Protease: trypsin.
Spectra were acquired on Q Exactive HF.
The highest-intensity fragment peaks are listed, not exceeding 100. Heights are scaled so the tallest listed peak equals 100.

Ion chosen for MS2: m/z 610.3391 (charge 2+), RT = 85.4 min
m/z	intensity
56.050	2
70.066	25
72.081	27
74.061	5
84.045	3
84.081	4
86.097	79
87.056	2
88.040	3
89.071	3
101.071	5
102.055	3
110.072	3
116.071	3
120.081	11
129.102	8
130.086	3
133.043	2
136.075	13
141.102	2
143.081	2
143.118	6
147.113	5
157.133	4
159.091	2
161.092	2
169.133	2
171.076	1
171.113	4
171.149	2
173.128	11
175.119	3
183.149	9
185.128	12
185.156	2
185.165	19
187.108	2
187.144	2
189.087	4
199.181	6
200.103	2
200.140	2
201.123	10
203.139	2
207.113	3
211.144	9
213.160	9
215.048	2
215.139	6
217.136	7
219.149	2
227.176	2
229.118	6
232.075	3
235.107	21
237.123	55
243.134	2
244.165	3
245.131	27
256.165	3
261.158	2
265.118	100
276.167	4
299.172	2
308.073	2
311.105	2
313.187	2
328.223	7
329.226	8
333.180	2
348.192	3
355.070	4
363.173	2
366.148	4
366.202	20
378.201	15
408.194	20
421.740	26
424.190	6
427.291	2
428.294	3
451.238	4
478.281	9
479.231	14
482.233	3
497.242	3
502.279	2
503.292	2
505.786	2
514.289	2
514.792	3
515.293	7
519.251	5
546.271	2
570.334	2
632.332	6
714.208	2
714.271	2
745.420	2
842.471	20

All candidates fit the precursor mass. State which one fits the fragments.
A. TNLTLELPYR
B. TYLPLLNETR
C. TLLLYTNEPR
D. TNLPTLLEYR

B, sequence TYLPLLNETR. The b and y ions that match come to 1 for A, 10 for B, 3 for C and 1 for D.

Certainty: 0.99
Ion assignments:
265.118 b2
86.097 Imm-L/I
237.123 a2
421.740 y7 2+
70.066 Imm-P
842.471 y7
378.201 b3
136.075 Imm-Y
211.144 internal LP
183.149 internal LP-CO
478.281 y8 2+
199.181 internal LL-CO
632.332 y5
74.061 a1
519.251 y4
276.167 y2
84.045 Imm-E-H2O
102.055 Imm-E
175.119 y1
745.420 y6
227.176 internal LL
87.056 Imm-N